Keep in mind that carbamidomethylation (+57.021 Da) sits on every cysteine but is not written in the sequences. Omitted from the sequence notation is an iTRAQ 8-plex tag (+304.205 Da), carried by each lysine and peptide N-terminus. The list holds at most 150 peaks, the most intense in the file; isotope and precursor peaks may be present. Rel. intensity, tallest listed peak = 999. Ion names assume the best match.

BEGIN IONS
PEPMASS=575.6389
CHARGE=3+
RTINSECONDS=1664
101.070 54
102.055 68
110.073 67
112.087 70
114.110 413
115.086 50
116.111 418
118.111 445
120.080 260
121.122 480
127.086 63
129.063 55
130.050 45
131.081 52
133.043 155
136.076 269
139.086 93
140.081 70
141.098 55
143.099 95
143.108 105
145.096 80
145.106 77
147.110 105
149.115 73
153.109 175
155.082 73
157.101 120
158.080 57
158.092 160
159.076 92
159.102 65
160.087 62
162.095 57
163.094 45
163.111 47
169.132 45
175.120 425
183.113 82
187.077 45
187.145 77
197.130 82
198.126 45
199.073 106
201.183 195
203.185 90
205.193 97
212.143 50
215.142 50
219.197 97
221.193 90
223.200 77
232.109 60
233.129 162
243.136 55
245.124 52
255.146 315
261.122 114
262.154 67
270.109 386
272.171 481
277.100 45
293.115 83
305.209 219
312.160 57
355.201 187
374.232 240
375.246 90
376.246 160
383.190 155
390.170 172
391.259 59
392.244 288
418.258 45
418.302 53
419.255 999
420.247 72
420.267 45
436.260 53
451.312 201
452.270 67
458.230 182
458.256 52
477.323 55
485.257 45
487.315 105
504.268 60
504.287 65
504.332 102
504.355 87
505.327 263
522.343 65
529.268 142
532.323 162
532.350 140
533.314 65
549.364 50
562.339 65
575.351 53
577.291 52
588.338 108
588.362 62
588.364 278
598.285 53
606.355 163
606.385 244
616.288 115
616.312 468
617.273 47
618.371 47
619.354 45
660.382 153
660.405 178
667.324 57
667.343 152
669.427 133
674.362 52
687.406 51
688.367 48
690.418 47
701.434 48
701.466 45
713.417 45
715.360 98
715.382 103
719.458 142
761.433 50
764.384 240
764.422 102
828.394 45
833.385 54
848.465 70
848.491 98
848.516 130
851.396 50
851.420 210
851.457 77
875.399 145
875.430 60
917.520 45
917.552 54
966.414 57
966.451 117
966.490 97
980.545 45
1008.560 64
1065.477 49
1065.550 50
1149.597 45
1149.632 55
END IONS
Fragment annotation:
175.120,y1
262.154,y2
504.287,y4
667.343,y5
764.384,y6
851.420,y7
966.451,y8
419.255,b1
532.350,b2
660.405,b3
158.092,y1-NH3
245.124,y2-NH3
391.259,a1
504.355,a2
390.170,internal PYE
101.070,imm. Q
102.055,imm. E
112.087,imm. R-NH3
136.076,imm. Y
114.110,tag reporter
116.111,tag reporter
118.111,tag reporter
121.122,tag reporter
Interpretation: NIQVDSPYEISR
Confidence: very strong, 99%
Also possible: none in contention
Modifications: only the fixed ones
Molecular formula: C68[13C]7H121N20[15N]O25
Mass error: -5.7 ppm
Matched intensity: 29%
Bond coverage: 10 of 11
From protein: Dolichyl-diphosphooligosaccharide--protein glycosyltransferase subunit 1 (RPN1, A0ABI7X044)
Species: Felis catus
Precursor neutral mass: 1723.895 Da
Order not fixed by the main ion series: E9-I10

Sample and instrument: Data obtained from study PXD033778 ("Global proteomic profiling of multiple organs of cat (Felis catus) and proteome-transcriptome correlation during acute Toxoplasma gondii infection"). Species: Felis catus. Sample details: time: 7 days post-infection. Digest: trypsin. Instrument used: TripleTOF 5600.